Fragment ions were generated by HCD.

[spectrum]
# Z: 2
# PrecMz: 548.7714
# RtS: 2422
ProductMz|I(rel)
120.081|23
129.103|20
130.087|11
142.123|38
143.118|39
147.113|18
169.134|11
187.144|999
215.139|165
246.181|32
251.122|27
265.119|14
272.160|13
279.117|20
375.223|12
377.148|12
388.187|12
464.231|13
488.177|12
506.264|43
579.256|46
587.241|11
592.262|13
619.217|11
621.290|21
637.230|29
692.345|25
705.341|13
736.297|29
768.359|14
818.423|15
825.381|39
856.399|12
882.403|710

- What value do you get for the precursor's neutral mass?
  It is 1095.528 Da, since (m/z − 1.00728) × 2 gives that value.

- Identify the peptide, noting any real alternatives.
  TIGGFDMEVK (firm, 99%)

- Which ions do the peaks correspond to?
  120.081 (imm(F)), 129.103 (y1-H2O), 130.087 (y1-NH3), 147.113 (y1), 187.144 (a2), 215.139 (b2), 246.181 (y2), 272.160 (b3), 375.223 (y3), 377.148 (GGFD internal), 506.264 (y4), 621.290 (y5), 768.359 (y6), 825.381 (y7), 882.403 (y8)

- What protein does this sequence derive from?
  Chondroitin sulfate N-acetylgalactosaminyltransferase 2 (CSGALNACT2, Q8N6G5), residues 444 to 453.

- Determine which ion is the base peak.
  The signal at m/z 187.144 corresponds to a2, namely the first 2 residues (TI), charge 1+, minus CO.

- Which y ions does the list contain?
  y1, y2, y3, y4, y5, y6, y7 and y8.

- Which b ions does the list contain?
  b2 and b3.